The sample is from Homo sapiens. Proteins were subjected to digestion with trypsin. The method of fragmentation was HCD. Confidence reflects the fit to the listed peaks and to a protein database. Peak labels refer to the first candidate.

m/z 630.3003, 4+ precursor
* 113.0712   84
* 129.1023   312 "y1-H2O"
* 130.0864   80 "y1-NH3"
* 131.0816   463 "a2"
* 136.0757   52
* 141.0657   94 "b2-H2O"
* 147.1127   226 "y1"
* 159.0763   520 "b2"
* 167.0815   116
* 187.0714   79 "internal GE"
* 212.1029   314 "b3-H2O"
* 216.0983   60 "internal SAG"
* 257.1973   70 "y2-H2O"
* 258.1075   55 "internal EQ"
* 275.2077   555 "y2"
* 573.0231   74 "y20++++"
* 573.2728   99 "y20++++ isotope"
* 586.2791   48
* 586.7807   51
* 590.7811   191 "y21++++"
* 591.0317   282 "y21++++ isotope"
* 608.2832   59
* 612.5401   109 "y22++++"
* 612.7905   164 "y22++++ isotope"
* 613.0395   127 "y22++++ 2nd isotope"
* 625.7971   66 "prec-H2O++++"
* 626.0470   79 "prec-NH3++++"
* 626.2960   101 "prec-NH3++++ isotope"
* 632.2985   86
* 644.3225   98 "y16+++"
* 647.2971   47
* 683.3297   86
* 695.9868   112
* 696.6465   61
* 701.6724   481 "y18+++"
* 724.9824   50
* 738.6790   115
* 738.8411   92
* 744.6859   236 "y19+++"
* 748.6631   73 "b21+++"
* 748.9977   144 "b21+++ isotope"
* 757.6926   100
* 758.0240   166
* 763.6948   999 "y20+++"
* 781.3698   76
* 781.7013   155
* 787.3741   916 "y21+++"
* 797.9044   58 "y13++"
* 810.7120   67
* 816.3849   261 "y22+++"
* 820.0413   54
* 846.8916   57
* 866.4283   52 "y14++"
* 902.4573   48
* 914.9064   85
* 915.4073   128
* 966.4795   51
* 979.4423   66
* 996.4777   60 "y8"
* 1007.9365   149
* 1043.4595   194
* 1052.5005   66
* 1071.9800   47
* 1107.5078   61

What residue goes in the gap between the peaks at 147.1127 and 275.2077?
A gap of 128.0950 fits lysine (K), residue mass 128.0950.

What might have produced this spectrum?
1) ASAGEGDQAHREQGKEQAMFDKK (confidence 0.99)